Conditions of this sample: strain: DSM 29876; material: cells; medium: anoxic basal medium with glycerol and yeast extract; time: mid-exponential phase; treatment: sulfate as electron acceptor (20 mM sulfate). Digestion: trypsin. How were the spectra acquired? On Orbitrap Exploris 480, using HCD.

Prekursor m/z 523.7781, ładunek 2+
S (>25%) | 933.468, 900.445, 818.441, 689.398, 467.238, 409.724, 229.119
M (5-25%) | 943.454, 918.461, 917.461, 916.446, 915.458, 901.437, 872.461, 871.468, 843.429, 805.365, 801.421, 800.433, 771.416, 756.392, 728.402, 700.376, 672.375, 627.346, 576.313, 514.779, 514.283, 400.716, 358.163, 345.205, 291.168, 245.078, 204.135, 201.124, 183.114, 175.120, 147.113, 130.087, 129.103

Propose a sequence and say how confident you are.
LDEIRESGK
Confidence: 99%
Also possible: none in contention

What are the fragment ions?
129.103: y1-H2O | 130.087: y1-NH3 | 147.113: y1 | 201.124: a2 | 204.135: y2 | 229.119: b2 | 245.078: internal-DE | 291.168: y3 | 345.205: y6^2+ | 358.163: b3 | 400.716: y7-H2O^2+ | 409.724: y7^2+ | 467.238: y8^2+ | 514.779: prec-H2O^2+ | 576.313: y5 | 627.346: b5 | 672.375: y6-NH3 | 689.398: y6 | 728.402: a6 | 756.392: b6 | 800.433: y7-H2O | 801.421: y7-NH3 | 818.441: y7 | 843.429: b7 | 900.445: b8 | 915.458: y8-H2O | 916.446: y8-NH3 | 933.468: y8

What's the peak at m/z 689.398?
m/z 689.398 is due to y6, that is, the last 6 residues (IRESGK), charge 1+.